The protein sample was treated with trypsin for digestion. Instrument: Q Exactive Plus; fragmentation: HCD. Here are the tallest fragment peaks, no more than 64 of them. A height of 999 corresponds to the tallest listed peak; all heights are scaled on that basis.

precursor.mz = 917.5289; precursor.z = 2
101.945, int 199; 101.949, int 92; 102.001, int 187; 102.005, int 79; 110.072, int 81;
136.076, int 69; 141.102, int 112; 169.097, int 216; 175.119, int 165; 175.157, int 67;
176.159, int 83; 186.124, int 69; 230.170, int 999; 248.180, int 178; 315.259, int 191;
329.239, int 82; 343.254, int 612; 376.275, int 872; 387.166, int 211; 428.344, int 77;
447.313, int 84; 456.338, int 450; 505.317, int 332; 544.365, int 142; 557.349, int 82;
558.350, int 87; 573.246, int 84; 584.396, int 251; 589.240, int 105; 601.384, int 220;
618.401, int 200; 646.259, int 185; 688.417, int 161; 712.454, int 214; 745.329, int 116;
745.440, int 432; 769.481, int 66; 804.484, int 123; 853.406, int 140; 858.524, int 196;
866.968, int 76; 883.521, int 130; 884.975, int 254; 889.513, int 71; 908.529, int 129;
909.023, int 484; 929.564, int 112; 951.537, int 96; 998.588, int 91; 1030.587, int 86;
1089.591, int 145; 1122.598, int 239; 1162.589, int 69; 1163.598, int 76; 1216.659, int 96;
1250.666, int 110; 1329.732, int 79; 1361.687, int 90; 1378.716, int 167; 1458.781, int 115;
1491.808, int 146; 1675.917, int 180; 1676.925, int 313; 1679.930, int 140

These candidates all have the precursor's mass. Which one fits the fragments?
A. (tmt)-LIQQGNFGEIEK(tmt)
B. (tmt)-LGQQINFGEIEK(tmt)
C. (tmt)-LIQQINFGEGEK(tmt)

A fits best. Totals of matched b and y ions: 18 for A, 12 for B and 12 for C.

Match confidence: 99%
Fragment ions: {"376.275": "y1", "505.317": "y2", "618.401": "y3", "951.537": "y6", "1122.598": "y8", "1250.666": "y9", "1378.716": "y10", "1491.808": "y11", "343.254": "b1", "456.338": "b2", "584.396": "b3", "712.454": "b4", "769.481": "b5", "883.521": "b6", "1030.587": "b7", "1216.659": "b9", "1329.732": "b10", "1458.781": "b11", "1361.687": "y10-17", "315.259": "a1", "428.344": "a2", "908.529": "parent-18^2", "230.170": "intact tag"}